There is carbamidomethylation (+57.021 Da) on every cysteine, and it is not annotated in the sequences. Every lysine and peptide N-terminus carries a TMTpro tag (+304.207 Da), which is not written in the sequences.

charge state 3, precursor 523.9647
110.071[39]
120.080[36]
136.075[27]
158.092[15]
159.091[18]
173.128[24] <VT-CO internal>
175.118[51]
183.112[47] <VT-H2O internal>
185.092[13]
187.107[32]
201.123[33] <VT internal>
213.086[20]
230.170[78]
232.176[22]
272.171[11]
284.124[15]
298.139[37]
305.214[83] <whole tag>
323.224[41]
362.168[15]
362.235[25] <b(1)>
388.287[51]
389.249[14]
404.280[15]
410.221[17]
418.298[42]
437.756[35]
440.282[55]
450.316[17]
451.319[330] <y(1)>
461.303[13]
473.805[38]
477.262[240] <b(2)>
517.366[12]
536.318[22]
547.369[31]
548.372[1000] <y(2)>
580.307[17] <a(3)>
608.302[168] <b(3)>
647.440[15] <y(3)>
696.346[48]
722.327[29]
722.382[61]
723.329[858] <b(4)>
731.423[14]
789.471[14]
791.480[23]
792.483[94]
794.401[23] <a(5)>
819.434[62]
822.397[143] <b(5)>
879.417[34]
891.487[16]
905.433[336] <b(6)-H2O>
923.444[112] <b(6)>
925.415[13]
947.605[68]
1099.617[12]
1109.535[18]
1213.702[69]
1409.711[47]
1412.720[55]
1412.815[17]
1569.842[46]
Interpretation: GDMDVTVPK (prob. 0.99)
PTMs: only the fixed ones; Molecular formula: C56[13C]14H118N12[15N]4O21S; Monoisotopic mass: 1568.8729 Da; Precursor error: -0.4 ppm; Share of listed intensity explained: 69%; Bond coverage: 8 of 8; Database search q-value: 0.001; Taxon: Mus musculus; Measured neutral mass: 1568.872 Da; Order not fixed by the main ion series: none

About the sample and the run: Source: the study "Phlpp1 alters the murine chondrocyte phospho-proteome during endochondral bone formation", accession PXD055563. Taxonomy: Mus musculus. Protein digestion was performed with trypsin. Measurements were performed with Orbitrap Fusion Lumos as the instrument.